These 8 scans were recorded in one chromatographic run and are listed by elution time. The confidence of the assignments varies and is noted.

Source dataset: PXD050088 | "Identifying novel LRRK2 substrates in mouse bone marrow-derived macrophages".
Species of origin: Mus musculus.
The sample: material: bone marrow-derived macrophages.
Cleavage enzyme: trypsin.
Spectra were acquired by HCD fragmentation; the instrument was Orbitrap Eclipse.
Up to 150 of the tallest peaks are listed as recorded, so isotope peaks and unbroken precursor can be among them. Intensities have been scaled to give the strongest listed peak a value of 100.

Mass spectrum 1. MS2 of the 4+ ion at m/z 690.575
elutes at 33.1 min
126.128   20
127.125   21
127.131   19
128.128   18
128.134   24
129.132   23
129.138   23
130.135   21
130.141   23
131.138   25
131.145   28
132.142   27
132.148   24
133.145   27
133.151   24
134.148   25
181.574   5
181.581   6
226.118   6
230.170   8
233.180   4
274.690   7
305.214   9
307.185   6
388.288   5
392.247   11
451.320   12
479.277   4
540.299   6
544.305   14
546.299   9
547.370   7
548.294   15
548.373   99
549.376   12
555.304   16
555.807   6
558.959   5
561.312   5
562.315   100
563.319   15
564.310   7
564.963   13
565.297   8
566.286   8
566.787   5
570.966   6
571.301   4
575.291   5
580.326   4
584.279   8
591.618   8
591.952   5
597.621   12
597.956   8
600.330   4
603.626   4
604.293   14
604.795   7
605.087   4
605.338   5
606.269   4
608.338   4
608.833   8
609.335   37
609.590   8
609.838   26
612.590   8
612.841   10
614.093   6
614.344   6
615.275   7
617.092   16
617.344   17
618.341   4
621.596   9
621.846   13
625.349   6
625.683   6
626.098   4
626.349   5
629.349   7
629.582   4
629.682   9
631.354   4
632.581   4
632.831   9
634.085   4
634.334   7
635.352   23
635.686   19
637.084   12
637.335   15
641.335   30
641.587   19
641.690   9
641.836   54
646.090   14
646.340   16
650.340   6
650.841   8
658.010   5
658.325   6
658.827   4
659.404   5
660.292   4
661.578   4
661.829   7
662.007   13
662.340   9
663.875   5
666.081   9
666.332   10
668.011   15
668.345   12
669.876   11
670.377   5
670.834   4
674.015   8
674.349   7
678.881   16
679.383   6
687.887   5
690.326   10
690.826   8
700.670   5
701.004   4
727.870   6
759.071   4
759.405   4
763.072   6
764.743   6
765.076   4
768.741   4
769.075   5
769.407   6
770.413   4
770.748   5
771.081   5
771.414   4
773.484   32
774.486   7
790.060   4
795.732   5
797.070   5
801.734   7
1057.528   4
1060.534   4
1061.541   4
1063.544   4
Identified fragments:
451.32,y1 +K(tmtpro)
548.37,y2 +P
274.69,y2^2
773.48,y4 +PQ
727.87,y10^2
700.67,y15^3
392.25,b1 +(tmtpro)-S
479.28,b2 +S
660.29,b3 +T(ph)
659.40,y3-17
670.83,y9-17^2
678.88,y10-98^2
562.32,b3-98
604.29,b8-98^2
666.08,prec-98^4
305.21,whole tag
126.13,tag reporter
127.13,tag reporter
127.13,tag reporter
128.13,tag reporter
128.13,tag reporter
129.13,tag reporter
129.14,tag reporter
130.14,tag reporter
130.14,tag reporter
131.14,tag reporter
131.15,tag reporter
132.14,tag reporter
132.15,tag reporter
133.15,tag reporter
133.15,tag reporter
134.15,tag reporter
549.38,y2 isotope
563.32,b3-98 isotope
604.80,b8-98^2 isotope
666.33,prec-98^4 isotope
679.38,y10-98^2 isotope
701.00,y15^3 isotope
774.49,y4 isotope
First choice: (tmtpro)-SST(ph)PPRQS(ph)PSRSSS(ph)PQPK(tmtpro) [about even] / (tmtpro)-SST(ph)PPRQS(ph)PSRS(ph)SSPQPK(tmtpro) [less likely] / (tmtpro)-SST(ph)PPRQS(ph)PSRSS(ph)SPQPK(tmtpro) [less likely] / (tmtpro)-SST(ph)PPRQS(ph)PS(ph)RSSSPQPK(tmtpro) [less likely]
These differ only in where the modification sits.

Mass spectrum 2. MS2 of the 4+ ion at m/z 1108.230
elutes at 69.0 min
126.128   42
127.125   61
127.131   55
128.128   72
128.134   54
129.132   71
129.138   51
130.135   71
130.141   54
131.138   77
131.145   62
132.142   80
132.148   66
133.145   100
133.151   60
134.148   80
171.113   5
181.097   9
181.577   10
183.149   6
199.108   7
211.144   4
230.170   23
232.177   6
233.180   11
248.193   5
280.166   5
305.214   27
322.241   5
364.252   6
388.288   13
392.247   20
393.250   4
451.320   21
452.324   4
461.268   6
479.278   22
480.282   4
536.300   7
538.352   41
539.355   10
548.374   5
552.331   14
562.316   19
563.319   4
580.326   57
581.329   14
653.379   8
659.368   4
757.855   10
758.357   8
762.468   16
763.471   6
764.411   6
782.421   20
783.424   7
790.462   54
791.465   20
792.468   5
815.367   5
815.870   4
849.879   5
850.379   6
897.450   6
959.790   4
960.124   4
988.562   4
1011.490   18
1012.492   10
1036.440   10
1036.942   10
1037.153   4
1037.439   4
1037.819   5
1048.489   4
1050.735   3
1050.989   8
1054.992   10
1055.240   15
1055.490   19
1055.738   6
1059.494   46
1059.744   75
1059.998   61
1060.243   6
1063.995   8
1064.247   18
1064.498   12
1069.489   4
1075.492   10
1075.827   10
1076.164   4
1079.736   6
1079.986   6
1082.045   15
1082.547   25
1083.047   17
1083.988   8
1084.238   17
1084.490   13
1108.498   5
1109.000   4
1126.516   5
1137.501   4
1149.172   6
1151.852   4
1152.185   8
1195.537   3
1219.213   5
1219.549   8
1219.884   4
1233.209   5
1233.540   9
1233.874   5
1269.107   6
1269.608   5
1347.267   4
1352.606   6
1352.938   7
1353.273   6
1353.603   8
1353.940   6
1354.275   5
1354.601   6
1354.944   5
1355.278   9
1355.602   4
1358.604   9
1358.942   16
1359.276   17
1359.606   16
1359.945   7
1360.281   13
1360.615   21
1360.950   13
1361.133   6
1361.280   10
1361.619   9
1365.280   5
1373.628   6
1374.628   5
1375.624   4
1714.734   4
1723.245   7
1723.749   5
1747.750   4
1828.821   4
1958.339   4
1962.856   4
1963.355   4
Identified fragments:
451.32,y1 +K(tmtpro)
538.35,y2 +S
653.38,y3 +D
782.42,y4 +E
897.45,y5 +D
1011.49,y6 +N
1126.52,y7 +D
392.25,b1 +(tmtpro)-S
479.28,b2 +S
580.33,b3 +T
790.46,b5 +PL
988.56,b7 +PT
764.41,y4-18
1195.54,y8-98
1358.60,y9-98
757.86,y10-98^2
815.37,y11-98^2
461.27,b2-18
562.32,b3-18
659.37,b4-18
364.25,a1
552.33,a3
762.47,a5
305.21,whole tag
126.13,tag reporter
127.13,tag reporter
127.13,tag reporter
128.13,tag reporter
128.13,tag reporter
129.13,tag reporter
129.14,tag reporter
130.14,tag reporter
130.14,tag reporter
131.14,tag reporter
131.15,tag reporter
132.14,tag reporter
132.15,tag reporter
133.15,tag reporter
133.15,tag reporter
134.15,tag reporter
393.25,b1 isotope
452.32,y1 isotope
480.28,b2 isotope
539.36,y2 isotope
563.32,b3-18 isotope
581.33,b3 isotope
758.36,y10-98^2 isotope
763.47,a5 isotope
783.42,y4 isotope
791.47,b5 isotope
792.47,b5 2nd isotope
815.87,y11-98^2 isotope
1012.49,y6 isotope
1359.61,y9-98 isotope
1360.62,y9-98 2nd isotope
First choice: (tmtpro)-SSTPLPTVS(ph)SSAENTRQNGSNDSDRYS(ph)DNDEDSK(tmtpro) isolated at M+1 [less likely] / (tmtpro)-SSTPLPTVSS(ph)SAENTRQNGSNDSDRYS(ph)DNDEDSK(tmtpro) isolated at M+1 [less likely] / (tmtpro)-SSTPLPTVSSSAENTRQNGSNDS(ph)DRYS(ph)DNDEDSK(tmtpro) isolated at M+1 [less likely] / (tmtpro)-SSTPLPTVSSS(ph)AENTRQNGSNDSDRYS(ph)DNDEDSK(tmtpro) isolated at M+1 [less likely]
These differ only in where the modification sits.

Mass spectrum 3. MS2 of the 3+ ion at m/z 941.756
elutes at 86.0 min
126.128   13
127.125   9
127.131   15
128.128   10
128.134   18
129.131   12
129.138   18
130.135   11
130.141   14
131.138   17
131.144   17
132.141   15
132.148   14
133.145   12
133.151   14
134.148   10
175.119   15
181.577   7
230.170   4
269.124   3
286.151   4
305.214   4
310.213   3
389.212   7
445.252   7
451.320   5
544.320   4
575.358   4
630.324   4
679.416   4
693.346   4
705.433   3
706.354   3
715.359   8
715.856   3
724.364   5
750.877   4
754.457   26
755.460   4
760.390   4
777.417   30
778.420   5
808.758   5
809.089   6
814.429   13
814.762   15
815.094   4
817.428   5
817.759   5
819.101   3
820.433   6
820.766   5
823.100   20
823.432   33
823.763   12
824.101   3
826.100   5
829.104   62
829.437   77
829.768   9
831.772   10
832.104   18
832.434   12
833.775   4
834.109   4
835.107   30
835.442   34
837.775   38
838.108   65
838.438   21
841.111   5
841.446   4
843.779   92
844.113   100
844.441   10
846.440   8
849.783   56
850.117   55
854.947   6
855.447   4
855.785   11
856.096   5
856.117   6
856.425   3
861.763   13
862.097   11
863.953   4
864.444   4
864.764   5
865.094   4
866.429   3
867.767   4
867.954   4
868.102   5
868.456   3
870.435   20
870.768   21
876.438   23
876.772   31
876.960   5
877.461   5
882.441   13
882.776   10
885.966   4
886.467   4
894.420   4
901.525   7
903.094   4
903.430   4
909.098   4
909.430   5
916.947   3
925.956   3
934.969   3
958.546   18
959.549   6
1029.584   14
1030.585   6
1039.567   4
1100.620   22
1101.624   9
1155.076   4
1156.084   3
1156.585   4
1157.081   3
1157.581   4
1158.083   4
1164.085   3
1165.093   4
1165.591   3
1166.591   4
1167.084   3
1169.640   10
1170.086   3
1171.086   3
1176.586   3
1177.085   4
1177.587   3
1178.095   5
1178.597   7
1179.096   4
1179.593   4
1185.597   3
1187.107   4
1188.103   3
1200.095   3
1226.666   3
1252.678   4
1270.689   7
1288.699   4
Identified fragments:
175.12,y1 +R
445.25,y4 +AAQ
544.32,y5 +V
754.46,y7 +PL
901.53,y8 +F
958.55,y9 +G
1029.58,y10 +A
1100.62,y11 +A
575.36,b2 +(tmtpro)-NR
777.42,b4 +SD
389.21,b4^2
286.15,y2-17
1169.64,y12-98
1270.69,y13-98
760.39,b4-17
846.44,b5-98
909.10,prec-98^3
310.21,int. PLV
305.21,whole tag
126.13,tag reporter
127.13,tag reporter
127.13,tag reporter
128.13,tag reporter
128.13,tag reporter
129.13,tag reporter
129.14,tag reporter
130.14,tag reporter
130.14,tag reporter
131.14,tag reporter
131.14,tag reporter
132.14,tag reporter
132.15,tag reporter
133.15,tag reporter
133.15,tag reporter
134.15,tag reporter
755.46,y7 isotope
778.42,b4 isotope
909.43,prec-98^3 isotope
959.55,y9 isotope
1030.59,y10 isotope
1101.62,y11 isotope
First choice: (tmtpro)-NRSDS(ph)STS(ph)RTS(ph)AAGFPLVAAQR [less likely] / (tmtpro)-NRSDS(ph)S(ph)TSRTS(ph)AAGFPLVAAQR [less likely] / (tmtpro)-NRSDS(ph)ST(ph)SRTS(ph)AAGFPLVAAQR [less likely] / (tmtpro)-NRSDS(ph)S(ph)TS(ph)RTSAAGFPLVAAQR [less likely]
These differ only in where the modification sits.

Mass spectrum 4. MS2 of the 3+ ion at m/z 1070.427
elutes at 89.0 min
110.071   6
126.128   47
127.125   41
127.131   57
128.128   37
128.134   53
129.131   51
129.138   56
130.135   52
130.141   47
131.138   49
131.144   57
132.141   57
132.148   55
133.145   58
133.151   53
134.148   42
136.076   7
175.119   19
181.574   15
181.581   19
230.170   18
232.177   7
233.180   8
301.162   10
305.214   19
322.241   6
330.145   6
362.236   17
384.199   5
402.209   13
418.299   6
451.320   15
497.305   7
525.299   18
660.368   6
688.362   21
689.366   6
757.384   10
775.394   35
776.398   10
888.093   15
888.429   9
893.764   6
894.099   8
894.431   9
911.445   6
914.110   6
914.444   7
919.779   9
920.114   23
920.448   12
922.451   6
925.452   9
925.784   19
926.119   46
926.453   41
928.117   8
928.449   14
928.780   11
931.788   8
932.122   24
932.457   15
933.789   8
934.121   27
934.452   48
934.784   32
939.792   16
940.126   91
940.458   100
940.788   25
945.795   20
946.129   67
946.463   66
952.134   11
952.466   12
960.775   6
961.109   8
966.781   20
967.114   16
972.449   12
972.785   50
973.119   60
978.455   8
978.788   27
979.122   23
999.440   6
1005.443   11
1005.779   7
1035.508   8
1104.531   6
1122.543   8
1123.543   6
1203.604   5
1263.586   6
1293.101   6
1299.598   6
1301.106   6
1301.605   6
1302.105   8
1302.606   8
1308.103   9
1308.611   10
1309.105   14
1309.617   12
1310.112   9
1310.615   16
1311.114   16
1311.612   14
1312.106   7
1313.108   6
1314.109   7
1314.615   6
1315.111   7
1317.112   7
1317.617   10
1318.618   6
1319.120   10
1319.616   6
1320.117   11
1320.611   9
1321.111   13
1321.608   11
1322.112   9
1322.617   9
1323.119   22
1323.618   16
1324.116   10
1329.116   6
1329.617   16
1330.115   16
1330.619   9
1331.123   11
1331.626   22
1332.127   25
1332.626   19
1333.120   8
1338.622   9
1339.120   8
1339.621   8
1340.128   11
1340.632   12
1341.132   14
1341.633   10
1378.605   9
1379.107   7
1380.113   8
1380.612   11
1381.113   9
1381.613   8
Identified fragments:
175.12,y1 +R
362.24,b1 +(tmtpro)-G
525.30,b2 +Y
688.36,b3 +Y
775.39,b4 +S
1035.51,b6 +PY
1122.54,b7 +S
301.16,y3-98
402.21,y4-98
757.38,b4-18
1104.53,b7-18
1203.60,b8-18
497.31,a2
660.37,a3
136.08,imm Y
305.21,whole tag
126.13,tag reporter
127.13,tag reporter
127.13,tag reporter
128.13,tag reporter
128.13,tag reporter
129.13,tag reporter
129.14,tag reporter
130.14,tag reporter
130.14,tag reporter
131.14,tag reporter
131.14,tag reporter
132.14,tag reporter
132.15,tag reporter
133.15,tag reporter
133.15,tag reporter
134.15,tag reporter
689.37,b3 isotope
776.40,b4 isotope
1123.54,b7 isotope
First choice: (tmtpro)-GYYSPYSVS(ph)GS(ph)GS(ph)TAGSRTGSRTGS(ph)R [less likely] / (tmtpro)-GYYSPYSVS(ph)GS(ph)GST(ph)AGSRTGSRTGS(ph)R [less likely] / (tmtpro)-GYYSPYSVS(ph)GSGS(ph)T(ph)AGSRTGSRTGS(ph)R [less likely] / (tmtpro)-GYYSPYSVSGS(ph)GS(ph)T(ph)AGSRTGSRTGS(ph)R [less likely]
These differ only in where the modification sits.
Protein: Plectin (Plec, Q9QXS1) | Taxon: Mus musculus

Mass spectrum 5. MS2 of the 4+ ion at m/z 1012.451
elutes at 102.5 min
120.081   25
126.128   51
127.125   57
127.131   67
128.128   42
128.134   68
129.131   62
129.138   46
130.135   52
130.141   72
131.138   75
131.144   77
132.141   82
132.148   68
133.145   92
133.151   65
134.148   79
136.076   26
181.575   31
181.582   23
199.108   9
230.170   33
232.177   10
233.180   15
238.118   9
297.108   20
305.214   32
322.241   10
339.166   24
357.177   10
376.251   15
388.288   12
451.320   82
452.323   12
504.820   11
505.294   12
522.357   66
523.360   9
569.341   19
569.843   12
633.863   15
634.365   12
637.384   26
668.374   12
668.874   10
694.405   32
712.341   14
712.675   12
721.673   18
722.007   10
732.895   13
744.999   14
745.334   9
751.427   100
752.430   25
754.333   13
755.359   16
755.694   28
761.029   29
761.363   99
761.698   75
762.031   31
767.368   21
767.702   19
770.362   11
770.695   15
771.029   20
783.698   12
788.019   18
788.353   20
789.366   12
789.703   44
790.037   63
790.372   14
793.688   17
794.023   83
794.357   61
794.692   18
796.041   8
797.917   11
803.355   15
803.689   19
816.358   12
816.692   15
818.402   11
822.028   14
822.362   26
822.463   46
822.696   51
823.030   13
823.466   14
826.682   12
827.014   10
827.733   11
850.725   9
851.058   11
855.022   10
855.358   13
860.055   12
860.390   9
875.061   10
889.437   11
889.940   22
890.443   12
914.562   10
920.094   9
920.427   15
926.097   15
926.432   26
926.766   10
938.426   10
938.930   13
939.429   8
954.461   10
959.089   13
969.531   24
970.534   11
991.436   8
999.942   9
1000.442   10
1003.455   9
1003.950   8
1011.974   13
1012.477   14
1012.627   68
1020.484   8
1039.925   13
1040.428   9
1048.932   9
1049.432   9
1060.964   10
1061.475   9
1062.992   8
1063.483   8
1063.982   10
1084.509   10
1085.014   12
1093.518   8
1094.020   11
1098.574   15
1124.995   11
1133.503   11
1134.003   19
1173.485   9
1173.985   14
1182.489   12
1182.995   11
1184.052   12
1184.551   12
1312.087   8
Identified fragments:
451.32,y1 +K(tmtpro)
522.36,y2 +A
637.38,y3 +D
694.41,y4 +G
751.43,y5 +G
822.46,y6 +A
969.53,y7 +F
1098.57,y8 +E
767.37,y12-17^2
668.37,b3-17
120.08,imm F
305.21,whole tag
126.13,tag reporter
127.13,tag reporter
127.13,tag reporter
128.13,tag reporter
128.13,tag reporter
129.13,tag reporter
129.14,tag reporter
130.14,tag reporter
130.14,tag reporter
131.14,tag reporter
131.14,tag reporter
132.14,tag reporter
132.15,tag reporter
133.15,tag reporter
133.15,tag reporter
134.15,tag reporter
452.32,y1 isotope
523.36,y2 isotope
752.43,y5 isotope
823.47,y6 isotope
970.53,y7 isotope
First choice: (tmtpro)-HRSNSFSDEREFSAPS(ph)T(ph)PT(ph)GTLEFAGGDAK(tmtpro) [less likely] / (tmtpro)-HRSNSFSDEREFSAPS(ph)T(ph)PTGT(ph)LEFAGGDAK(tmtpro) [less likely] / (tmtpro)-HRSNSFSDEREFSAPST(ph)PT(ph)GT(ph)LEFAGGDAK(tmtpro) [less likely] / (tmtpro)-HRSNS(ph)FS(ph)DEREFS(ph)APSTPTGTLEFAGGDAK(tmtpro) [less likely]
These differ only in where the modification sits.

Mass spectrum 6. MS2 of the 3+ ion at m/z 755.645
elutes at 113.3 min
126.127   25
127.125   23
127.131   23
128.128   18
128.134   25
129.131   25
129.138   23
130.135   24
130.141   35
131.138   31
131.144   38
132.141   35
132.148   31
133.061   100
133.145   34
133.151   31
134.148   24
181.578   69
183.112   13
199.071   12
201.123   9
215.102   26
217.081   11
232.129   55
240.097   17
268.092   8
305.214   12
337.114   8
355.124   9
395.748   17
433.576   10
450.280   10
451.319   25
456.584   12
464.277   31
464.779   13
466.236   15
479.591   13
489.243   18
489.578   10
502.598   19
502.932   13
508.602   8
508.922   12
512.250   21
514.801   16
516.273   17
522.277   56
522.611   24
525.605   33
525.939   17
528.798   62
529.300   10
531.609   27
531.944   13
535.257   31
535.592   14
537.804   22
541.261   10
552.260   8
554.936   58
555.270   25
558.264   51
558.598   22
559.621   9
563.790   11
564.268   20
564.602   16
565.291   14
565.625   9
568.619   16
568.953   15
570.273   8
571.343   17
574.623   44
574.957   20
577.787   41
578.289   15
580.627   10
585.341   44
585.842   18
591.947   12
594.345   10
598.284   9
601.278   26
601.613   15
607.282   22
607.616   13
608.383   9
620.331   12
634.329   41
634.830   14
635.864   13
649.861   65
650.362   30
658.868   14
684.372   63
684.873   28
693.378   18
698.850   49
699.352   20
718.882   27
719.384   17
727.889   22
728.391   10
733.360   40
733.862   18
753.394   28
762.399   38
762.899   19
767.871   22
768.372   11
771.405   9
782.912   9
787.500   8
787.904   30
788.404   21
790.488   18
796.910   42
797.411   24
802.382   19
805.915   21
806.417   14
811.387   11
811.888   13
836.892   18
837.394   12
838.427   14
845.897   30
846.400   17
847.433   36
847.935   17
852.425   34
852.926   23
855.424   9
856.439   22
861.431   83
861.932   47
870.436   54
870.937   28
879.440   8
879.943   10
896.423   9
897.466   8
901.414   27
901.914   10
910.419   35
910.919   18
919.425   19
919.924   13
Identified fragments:
232.13,y2 +VN
608.38,b2 +(tmtpro)-FR
577.79,b6^2
634.33,b7^2 +L
698.85,b8^2 +E
215.10,y2-17
790.49,b4-98
395.75,b4-98^2
464.28,b5-98^2
528.80,b6-98^2
585.34,b7-98^2
649.86,b8-98^2
733.36,b9-98^2
305.21,whole tag
126.13,tag reporter
127.13,tag reporter
127.13,tag reporter
128.13,tag reporter
128.13,tag reporter
129.13,tag reporter
129.14,tag reporter
130.14,tag reporter
130.14,tag reporter
131.14,tag reporter
131.14,tag reporter
132.14,tag reporter
132.15,tag reporter
133.15,tag reporter
133.15,tag reporter
134.15,tag reporter
464.78,b5-98^2 isotope
529.30,b6-98^2 isotope
578.29,b6^2 isotope
585.84,b7-98^2 isotope
634.83,b7^2 isotope
650.36,b8-98^2 isotope
699.35,b8^2 isotope
733.86,b9-98^2 isotope
First choice: (tmtpro)-FRIS(ph)HELES(ph)SS(ph)SEVN [less likely] / (tmtpro)-FRIS(ph)HELES(ph)SSS(ph)EVN [less likely] / (tmtpro)-FRIS(ph)HELESSS(ph)S(ph)EVN [less likely] / (tmtpro)-FRIS(ph)HELESS(ph)SS(ph)EVN [less likely]
These differ only in where the modification sits.

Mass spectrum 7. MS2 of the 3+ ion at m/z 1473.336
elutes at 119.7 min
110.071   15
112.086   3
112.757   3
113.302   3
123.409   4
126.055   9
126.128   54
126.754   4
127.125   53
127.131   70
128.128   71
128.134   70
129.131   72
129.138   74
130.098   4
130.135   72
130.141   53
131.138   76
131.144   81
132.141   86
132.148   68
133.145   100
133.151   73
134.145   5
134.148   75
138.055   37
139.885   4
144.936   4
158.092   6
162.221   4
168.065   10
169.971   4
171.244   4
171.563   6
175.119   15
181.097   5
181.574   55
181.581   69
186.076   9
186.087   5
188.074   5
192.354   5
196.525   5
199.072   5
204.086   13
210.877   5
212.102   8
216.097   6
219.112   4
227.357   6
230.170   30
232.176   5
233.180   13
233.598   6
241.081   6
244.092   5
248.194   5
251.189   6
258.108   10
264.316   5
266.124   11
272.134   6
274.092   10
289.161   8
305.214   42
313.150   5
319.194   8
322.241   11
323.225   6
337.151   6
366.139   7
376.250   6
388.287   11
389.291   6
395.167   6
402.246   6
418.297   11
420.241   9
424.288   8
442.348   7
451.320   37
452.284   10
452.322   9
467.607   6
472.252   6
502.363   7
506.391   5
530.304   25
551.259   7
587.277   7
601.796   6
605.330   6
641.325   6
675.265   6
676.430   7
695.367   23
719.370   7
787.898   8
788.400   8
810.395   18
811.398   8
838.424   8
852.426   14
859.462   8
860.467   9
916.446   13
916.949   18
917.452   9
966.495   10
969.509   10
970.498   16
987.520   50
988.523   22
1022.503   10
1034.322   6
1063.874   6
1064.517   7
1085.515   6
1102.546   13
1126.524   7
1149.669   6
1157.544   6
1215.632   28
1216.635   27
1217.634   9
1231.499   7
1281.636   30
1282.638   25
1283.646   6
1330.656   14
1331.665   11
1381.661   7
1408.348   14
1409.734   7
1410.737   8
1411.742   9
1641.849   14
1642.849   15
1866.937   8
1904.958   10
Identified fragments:
175.12,y1 +R
289.16,y2 +N
402.25,y3 +L
530.30,y4 +Q
859.46,y7 +SIE
987.52,y8 +Q
1102.55,y9 +D
1215.63,y10 +I
1330.66,y11 +D
1641.85,y14 +PTL
452.28,b1 +(tmtpro)-F
695.37,b3 +QD
810.40,b4 +D
966.50,b5 +R
158.09,y1-17
272.13,y2-17
969.51,y8-18
970.50,y8-17
1085.52,y9-17
424.29,a1
313.15,int. PNT
395.17,int. HQE
472.25,int. DRVT
110.07,imm H
112.09,imm R-17
305.21,whole tag
126.13,tag reporter
127.13,tag reporter
127.13,tag reporter
128.13,tag reporter
128.13,tag reporter
129.13,tag reporter
129.14,tag reporter
130.14,tag reporter
130.14,tag reporter
131.14,tag reporter
131.14,tag reporter
132.14,tag reporter
132.15,tag reporter
133.15,tag reporter
133.15,tag reporter
134.15,tag reporter
134.15,tag reporter
811.40,b4 isotope
860.47,y7 isotope
988.52,y8 isotope
1216.64,y10 isotope
1217.63,y10 2nd isotope
1331.67,y11 isotope
1642.85,y14 isotope
First choice: (tmtpro)-FQDDRVTNGVHQEPNTGSS(ph)PGS(ph)PTLDIDQSIEQLNR isolated at M+2 [less likely] / (tmtpro)-FQDDRVT(ph)N(deam)GVHQEPNT(ph)GSSPGSPTLDIDQSIEQLNR isolated at M+1 [less likely] / (tmtpro)-FQDDRVTNGVHQEPNTGS(ph)SPGS(ph)PTLDIDQSIEQLNR isolated at M+2 [less likely] / (tmtpro)-FQDDRVTNGVHQEPNT(ph)GSSPGS(ph)PTLDIDQSIEQLNR isolated at M+2 [less likely]

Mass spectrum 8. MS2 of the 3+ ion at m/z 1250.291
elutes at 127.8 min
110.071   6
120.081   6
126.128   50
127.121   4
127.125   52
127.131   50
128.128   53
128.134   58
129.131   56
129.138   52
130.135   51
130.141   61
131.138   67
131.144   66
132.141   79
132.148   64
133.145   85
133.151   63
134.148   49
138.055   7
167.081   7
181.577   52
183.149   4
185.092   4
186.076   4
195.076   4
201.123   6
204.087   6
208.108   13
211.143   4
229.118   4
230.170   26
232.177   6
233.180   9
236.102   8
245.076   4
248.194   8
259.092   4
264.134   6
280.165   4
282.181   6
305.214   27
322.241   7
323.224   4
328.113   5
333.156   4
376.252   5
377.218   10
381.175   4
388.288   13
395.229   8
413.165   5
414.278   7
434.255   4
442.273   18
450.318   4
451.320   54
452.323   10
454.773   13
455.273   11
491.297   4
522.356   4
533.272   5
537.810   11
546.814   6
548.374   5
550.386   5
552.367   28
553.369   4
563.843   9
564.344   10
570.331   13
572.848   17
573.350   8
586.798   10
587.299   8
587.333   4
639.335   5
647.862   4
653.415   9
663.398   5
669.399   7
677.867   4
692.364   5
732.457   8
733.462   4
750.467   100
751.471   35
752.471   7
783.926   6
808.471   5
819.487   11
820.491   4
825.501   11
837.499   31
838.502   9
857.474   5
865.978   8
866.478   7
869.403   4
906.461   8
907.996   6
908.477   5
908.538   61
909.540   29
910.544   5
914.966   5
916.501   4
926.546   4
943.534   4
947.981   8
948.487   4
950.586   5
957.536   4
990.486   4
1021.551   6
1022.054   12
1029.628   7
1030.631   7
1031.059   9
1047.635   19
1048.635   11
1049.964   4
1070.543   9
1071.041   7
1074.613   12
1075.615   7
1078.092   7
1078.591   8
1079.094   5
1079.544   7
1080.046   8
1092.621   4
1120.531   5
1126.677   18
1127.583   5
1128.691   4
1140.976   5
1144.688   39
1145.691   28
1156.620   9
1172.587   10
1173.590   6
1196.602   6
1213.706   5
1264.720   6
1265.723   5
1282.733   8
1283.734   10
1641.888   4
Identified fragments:
451.32,y1 +K(tmtpro)
552.37,y2 +T
653.42,y3 +T
750.47,y4 +P
837.50,y5 +S
950.59,y6 +L
1047.64,y7 +P
1144.69,y8 +P
572.85,y8^2
442.27,b1 +(tmtpro)-H
570.33,b2 +Q
669.40,b3 +V
825.50,b4 +R
914.97,b13^2
1079.54,b16^2 +TVE
732.46,y4-18
819.49,y5-18
1029.63,y7-18
1126.68,y8-18
563.84,y8-18^2
1213.71,y9-98
808.47,b4-17
908.54,b5-98
454.77,b5-98^2
1092.62,b7-98
1172.59,b7-18
546.81,b7-98^2
586.80,b7-18^2
692.36,b9-17^2
783.93,b11-18^2
865.98,b13-98^2
906.46,b13-17^2
916.50,b14-98^2
1070.54,b16-18^2
1127.58,b17-17^2
414.28,a1
167.08,int. PS-18
183.15,int. PL-28
185.09,int. PS
201.12,int. TV
211.14,int. PL
229.12,int. VE
245.08,int. ED
282.18,int. PLA
395.23,int. PSPL
639.34,int. PLALED
110.07,imm H
305.21,whole tag
126.13,tag reporter
127.12,tag reporter
127.13,tag reporter
127.13,tag reporter
128.13,tag reporter
128.13,tag reporter
129.13,tag reporter
129.14,tag reporter
130.14,tag reporter
130.14,tag reporter
131.14,tag reporter
131.14,tag reporter
132.14,tag reporter
132.15,tag reporter
133.15,tag reporter
133.15,tag reporter
134.15,tag reporter
452.32,y1 isotope
455.27,b5-98^2 isotope
553.37,y2 isotope
564.34,y8-18^2 isotope
573.35,y8^2 isotope
587.30,b7-18^2 isotope
733.46,y4-18 isotope
751.47,y4 isotope
752.47,y4 2nd isotope
820.49,y5-18 isotope
838.50,y5 isotope
866.48,b13-98^2 isotope
909.54,b5-98 isotope
910.54,b5-98 2nd isotope
1030.63,y7-18 isotope
1048.64,y7 isotope
1071.04,b16-18^2 isotope
1080.05,b16^2 isotope
1145.69,y8 isotope
1173.59,b7-18 isotope
First choice: (tmtpro)-HQVRT(ph)PSPLALEDTVELS(ph)S(ph)PPLSPTTK(tmtpro) [highly likely] / (tmtpro)-HQVRT(ph)PSPLALEDT(ph)VELSS(ph)PPLSPTTK(tmtpro) [less likely] / (tmtpro)-HQVRTPS(ph)PLALEDTVELS(ph)S(ph)PPLSPTTK(tmtpro) [less likely]
These differ only in where the modification sits.
Share of listed intensity explained: 80% | Protein: Lymphocyte-specific protein 1 (Lsp1, P19973) | Taxon: Mus musculus